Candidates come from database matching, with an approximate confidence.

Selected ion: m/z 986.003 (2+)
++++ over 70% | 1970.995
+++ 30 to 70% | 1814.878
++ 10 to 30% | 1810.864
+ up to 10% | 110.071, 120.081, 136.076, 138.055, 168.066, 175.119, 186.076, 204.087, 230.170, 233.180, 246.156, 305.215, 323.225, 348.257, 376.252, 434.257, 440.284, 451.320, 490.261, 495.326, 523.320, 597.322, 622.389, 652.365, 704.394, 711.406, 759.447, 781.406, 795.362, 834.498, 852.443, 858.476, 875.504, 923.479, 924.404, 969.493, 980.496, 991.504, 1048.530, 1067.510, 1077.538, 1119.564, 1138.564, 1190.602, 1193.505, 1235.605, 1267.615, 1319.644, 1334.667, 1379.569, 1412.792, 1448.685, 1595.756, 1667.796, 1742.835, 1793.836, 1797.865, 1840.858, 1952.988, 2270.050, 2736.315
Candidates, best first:
* [TMTpro]-AFEEAAGSAETLSVER (99%)
Elemental formula: C78[13C]7H136N20[15N]2O31
Theoretical neutral mass: 1969.9917 Da
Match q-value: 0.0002
Protein's organism: Rattus norvegicus
Precursor neutral mass: 1969.991 Da
Residues the ladder does not order: S8-A9, T11-L12, S13-E15
Peaks accounted for:
prec 1970.995
y15 1595.756
b1 376.252
y1 175.119
y12 1190.602
y13 1319.644
b2 523.320
b4 781.406
b5 852.443
y11 1119.564
y10 1048.530
whole tag 305.215
y14 1448.685
a1 348.257
y6 704.394
b6 923.479
b3 652.365
b10 1267.615
b7 980.496
y9 991.504
a2 495.326
y4 490.261
b9 1138.564
imm F 120.081

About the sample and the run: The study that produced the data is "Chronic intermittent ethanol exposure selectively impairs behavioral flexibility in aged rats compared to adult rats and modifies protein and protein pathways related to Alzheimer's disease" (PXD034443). This sample is of Rattus norvegicus origin. Experimental condition: material: hippocampus; time: young adult (8 weeks old at start); tmt mix: ethanol gavage and water gavage rats; fraction: 11. The digesting enzyme was trypsin. Analysis was carried out on Q Exactive HF.